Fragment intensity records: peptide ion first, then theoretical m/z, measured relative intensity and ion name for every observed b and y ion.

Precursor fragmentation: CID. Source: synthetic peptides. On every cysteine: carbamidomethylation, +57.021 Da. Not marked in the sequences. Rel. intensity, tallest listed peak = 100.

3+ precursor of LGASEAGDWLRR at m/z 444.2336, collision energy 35
(873.469, 0.1) <y7>
(745.410, 0.1) <y5>
(701.310, 0.6) <b8>
(630.383, 0.8) <y4>
(609.305, 100.0) <y11 2+>
(586.283, 0.1) <b7>
(580.794, 35.2) <y10 2+>
(578.791, 0.4) <b11 2+>
(545.275, 17.8) <y9 2+>
(529.262, 0.5) <b6>
(501.759, 5.4) <y8 2+>
(458.225, 0.5) <b5>
(444.304, 0.1) <y3>
(437.238, 7.2) <y7 2+>
(401.720, 2.4) <y6 2+>
(373.209, 0.3) <y5 2+>
(331.220, 0.2) <y2>
(329.182, 0.7) <b4>
(315.695, 3.9) <y4 2+>
(242.150, 2.2) <b3>
(222.656, 0.1) <y3 2+>
(175.119, 0.3) <y1>
(171.113, 6.5) <b2>
(166.114, 0.1) <y2 2+>

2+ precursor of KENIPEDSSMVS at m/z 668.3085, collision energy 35
(1230.567, 0.6) <b11>
(1207.515, 0.6) <y11>
(1131.499, 18.2) <b10>
(1078.472, 1.0) <y10>
(1000.458, 1.9) <b9>
(964.429, 1.2) <y9>
(913.426, 2.0) <b8>
(851.345, 87.2) <y8>
(826.394, 4.0) <b7>
(754.292, 0.8) <y7>
(711.367, 3.1) <b6>
(625.250, 2.9) <y6>
(615.787, 76.7) <b11 2+>
(582.325, 0.9) <b5>
(566.253, 9.9) <b10 2+>
(510.223, 1.7) <y5>
(485.272, 100.0) <b4>
(457.217, 1.4) <b8 2+>
(423.191, 1.2) <y4>
(372.188, 0.9) <b3>
(356.187, 0.3) <b6 2+>
(336.159, 0.6) <y3>
(258.145, 3.6) <b2>
(205.118, 1.9) <y2>

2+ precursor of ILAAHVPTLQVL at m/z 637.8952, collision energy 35
(1161.699, 0.1) <y11>
(1143.688, 0.9) <b11>
(1048.615, 3.4) <y10>
(1044.620, 21.0) <b10>
(977.578, 0.7) <y9>
(916.561, 11.9) <b9>
(906.541, 0.8) <y8>
(803.477, 3.3) <b8>
(769.482, 0.9) <y7>
(702.430, 0.9) <b7>
(670.413, 7.8) <y6>
(605.377, 10.5) <b6>
(581.353, 1.0) <y11 2+>
(573.361, 1.6) <y5>
(572.348, 100.0) <b11 2+>
(524.811, 1.5) <y10 2+>
(522.814, 49.3) <b10 2+>
(506.309, 3.1) <b5>
(489.293, 0.2) <y9 2+>
(472.313, 1.3) <y4>
(458.784, 3.6) <b9 2+>
(402.242, 0.2) <b8 2+>
(369.250, 0.3) <b4>
(359.229, 3.9) <y3>
(303.192, 0.1) <b6 2+>
(298.213, 0.6) <b3>
(231.170, 6.4) <y2>
(227.175, 1.6) <b2>

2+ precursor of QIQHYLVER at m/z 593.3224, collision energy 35
(1057.579, 5.3) <y8>
(1011.526, 17.3) <b8>
(944.495, 98.3) <y7>
(882.483, 10.1) <b7>
(816.436, 100.0) <y6>
(783.415, 16.4) <b6>
(679.377, 55.5) <y5>
(670.331, 7.0) <b5>
(529.293, 35.1) <y8 2+>
(516.314, 47.0) <y4>
(507.267, 19.4) <b4>
(506.267, 4.7) <b8 2+>
(472.751, 19.8) <y7 2+>
(441.745, 8.0) <b7 2+>
(408.722, 23.0) <y6 2+>
(403.230, 29.5) <y3>
(392.211, 1.3) <b6 2+>
(370.208, 10.1) <b3>
(304.162, 22.1) <y2>
(254.137, 1.8) <b4 2+>
(242.150, 12.7) <b2>
(175.119, 11.2) <y1>

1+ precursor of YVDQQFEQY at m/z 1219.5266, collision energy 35
(1056.463, 2.7) <y8>
(1038.453, 100.0) <b8>
(957.395, 8.4) <y7>
(910.394, 49.2) <b7>
(842.368, 7.2) <y6>
(781.352, 28.0) <b6>
(714.309, 10.4) <y5>
(634.283, 26.9) <b5>
(586.251, 3.2) <y4>
(506.225, 5.4) <b4>
(439.182, 1.8) <y3>
(378.166, 1.3) <b3>

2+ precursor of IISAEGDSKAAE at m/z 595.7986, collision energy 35
(1077.506, 2.2) <y11>
(1043.537, 49.0) <b11>
(972.500, 21.9) <b10>
(964.422, 100.0) <y10>
(901.463, 11.2) <b9>
(877.390, 12.8) <y9>
(806.353, 22.4) <y8>
(773.368, 4.5) <b8>
(686.336, 9.5) <b7>
(677.310, 54.9) <y7>
(620.289, 7.6) <y6>
(571.309, 3.1) <b6>
(539.257, 4.3) <y11 2+>
(522.272, 45.5) <b11 2+>
(514.287, 26.1) <b5>
(505.262, 12.5) <y5>
(486.753, 16.4) <b10 2+>
(482.715, 13.2) <y10 2+>
(451.235, 2.4) <b9 2+>
(439.199, 2.1) <y9 2+>
(418.230, 4.8) <y4>
(403.680, 1.5) <y8 2+>
(385.245, 2.9) <b4>
(339.159, 1.7) <y7 2+>
(314.207, 8.2) <b3>
(290.135, 3.9) <y3>
(227.175, 23.3) <b2>
(219.098, 8.3) <y2>

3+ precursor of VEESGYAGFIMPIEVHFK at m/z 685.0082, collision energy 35
(1394.666, 0.1) <b13>
(1317.702, 0.8) <y11>
(1281.582, 0.3) <b12>
(1260.681, 0.2) <y10>
(1184.529, 2.1) <b11>
(1113.613, 2.0) <y9>
(1053.489, 6.5) <b10>
(1000.528, 6.9) <y8>
(977.474, 7.5) <y17 2+>
(940.405, 7.0) <b9>
(912.953, 100.0) <y16 2+>
(880.422, 2.6) <b16 2+>
(869.488, 17.2) <y7>
(848.432, 22.2) <y15 2+>
(804.916, 15.9) <y14 2+>
(793.336, 2.8) <b8>
(776.405, 8.7) <y13 2+>
(772.435, 3.0) <y6>
(736.315, 2.2) <b7>
(694.873, 4.0) <y12 2+>
(665.278, 4.9) <b6>
(659.355, 14.6) <y11 2+>
(659.351, 14.6) <y5>
(557.310, 3.7) <y9 2+>
(530.309, 2.0) <y4>
(502.214, 2.7) <b5>
(500.768, 5.8) <y8 2+>
(445.193, 2.3) <b4>
(435.248, 7.3) <y7 2+>
(431.240, 1.3) <y3>
(358.161, 3.0) <b3>
(330.179, 0.4) <y5 2+>
(294.181, 1.6) <y2>
(229.118, 6.3) <b2>

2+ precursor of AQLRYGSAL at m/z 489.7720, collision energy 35
(907.500, 0.2) <y8>
(847.442, 46.6) <b8>
(779.441, 82.7) <y7>
(776.405, 23.7) <b7>
(689.373, 9.1) <b6>
(666.357, 27.0) <y6>
(632.352, 10.6) <b5>
(510.256, 18.6) <y5>
(469.288, 28.5) <b4>
(454.253, 9.9) <y8 2+>
(424.225, 100.0) <b8 2+>
(390.224, 1.0) <y7 2+>
(388.706, 3.7) <b7 2+>
(347.193, 4.4) <y4>
(345.190, 0.7) <b6 2+>
(333.682, 0.4) <y6 2+>
(313.187, 11.8) <b3>
(290.171, 4.0) <y3>
(235.148, 0.2) <b4 2+>
(203.139, 14.2) <y2>
(200.103, 35.4) <b2>

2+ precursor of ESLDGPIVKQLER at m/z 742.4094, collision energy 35
(1354.769, 0.7) <y12>
(1309.700, 3.2) <b12>
(1267.737, 0.6) <y11>
(1180.657, 1.0) <b11>
(1154.653, 6.9) <y10>
(1067.573, 1.7) <b10>
(1039.626, 34.4) <y9>
(982.604, 11.7) <y8>
(939.515, 1.5) <b9>
(885.552, 3.1) <y7>
(811.420, 2.7) <b8>
(772.468, 15.7) <y6>
(712.351, 4.9) <b7>
(677.888, 9.9) <y12 2+>
(673.399, 25.5) <y5>
(655.354, 0.9) <b12 2+>
(634.372, 11.2) <y11 2+>
(599.267, 1.3) <b6>
(590.832, 0.5) <b11 2+>
(577.830, 14.0) <y10 2+>
(545.304, 12.8) <y4>
(534.290, 0.7) <b10 2+>
(520.317, 100.0) <y9 2+>
(502.214, 0.8) <b5>
(491.806, 2.0) <y8 2+>
(470.261, 0.4) <b9 2+>
(445.193, 4.6) <b4>
(443.279, 0.7) <y7 2+>
(417.246, 4.7) <y3>
(386.737, 1.2) <y6 2+>
(330.166, 0.4) <b3>
(304.162, 1.2) <y2>
(217.082, 0.2) <b2>

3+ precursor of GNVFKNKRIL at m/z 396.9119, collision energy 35
(771.520, 0.7) <y6>
(660.346, 0.3) <b6>
(643.425, 3.8) <y5>
(566.353, 2.3) <y9 2+>
(546.303, 0.2) <b5>
(529.382, 9.8) <y4>
(529.317, 9.8) <b9 2+>
(509.332, 100.0) <y8 2+>
(472.775, 1.5) <b8 2+>
(459.798, 93.2) <y7 2+>
(418.208, 0.9) <b4>
(401.287, 4.2) <y3>
(386.264, 11.6) <y6 2+>
(322.216, 9.5) <y5 2+>
(273.655, 0.1) <b5 2+>
(271.140, 4.2) <b3>
(265.195, 2.1) <y4 2+>
(245.186, 1.1) <y2>
(172.072, 23.4) <b2>
(132.102, 1.1) <y1>

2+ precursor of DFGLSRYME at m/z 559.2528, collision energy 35
(1002.471, 0.5) <y8>
(970.445, 98.4) <b8>
(855.403, 53.2) <y7>
(839.405, 19.5) <b7>
(798.381, 8.1) <y6>
(685.297, 70.8) <y5>
(676.341, 12.6) <b6>
(598.265, 13.0) <y4>
(520.240, 26.7) <b5>
(501.739, 29.2) <y8 2+>
(485.726, 100.0) <b8 2+>
(442.164, 11.3) <y3>
(433.208, 24.7) <b4>
(428.205, 24.1) <y7 2+>
(420.206, 6.7) <b7 2+>
(343.152, 6.9) <y5 2+>
(320.124, 24.0) <b3>
(279.101, 12.3) <y2>
(263.103, 18.2) <b2>

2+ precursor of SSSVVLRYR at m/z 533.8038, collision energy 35
(979.568, 0.6) <y8>
(892.536, 80.3) <y7>
(892.489, 80.3) <b8>
(805.504, 11.4) <y6>
(729.425, 79.7) <b7>
(706.436, 61.4) <y5>
(607.367, 59.9) <y4>
(573.324, 11.4) <b6>
(494.283, 30.3) <y3>
(490.288, 34.2) <y8 2+>
(460.240, 20.5) <b5>
(446.772, 100.0) <y7 2+>
(446.748, 100.0) <b8 2+>
(403.256, 42.2) <y6 2+>
(365.216, 1.4) <b7 2+>
(361.172, 20.7) <b4>
(353.722, 34.8) <y5 2+>
(338.182, 86.9) <y2>
(304.187, 12.1) <y4 2+>
(262.103, 14.5) <b3>
(175.119, 67.1) <y1>
(175.071, 67.1) <b2>